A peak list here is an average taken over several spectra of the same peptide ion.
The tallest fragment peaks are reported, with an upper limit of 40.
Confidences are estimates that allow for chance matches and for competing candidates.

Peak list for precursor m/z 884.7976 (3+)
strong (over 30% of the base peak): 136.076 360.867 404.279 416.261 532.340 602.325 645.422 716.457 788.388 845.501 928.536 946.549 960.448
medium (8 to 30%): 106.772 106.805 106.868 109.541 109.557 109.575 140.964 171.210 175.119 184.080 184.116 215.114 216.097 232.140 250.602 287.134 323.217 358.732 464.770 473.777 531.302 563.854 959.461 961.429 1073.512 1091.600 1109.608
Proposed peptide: (+304.21)-VQLAETYLSQAALGDAN(+0.98)ADAIGR - secure
Elemental formula: C107[13C]7H186N31[15N]O40; Calculated mass: 2651.3709 Da; Share of listed intensity explained: 72%; Backbone bonds with an ion: 14 of 22; Taxon: Arabidopsis thaliana
Assigned peaks: 136.08 [immonium Y], 175.12 [y(1)], 215.11 [y(2)-NH3], 216.10 [internal-SQ], 232.14 [y(2)], 287.13 [internal-SQA], 404.28 [b(1)], 416.26 [y(4)], 532.34 [b(2)], 602.33 [y(6)], 645.42 [b(3)], 716.46 [b(4)], 788.39 [y(8)], 845.50 [b(5)], 928.54 [b(6)-H2O], 946.55 [b(6)], 960.45 [y(10)], 1073.51 [y(11)], 1091.60 [b(7)-H2O], 1109.61 [b(7)]

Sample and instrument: Sample organism: Arabidopsis thaliana. The peptide ions were fragmented by HCD.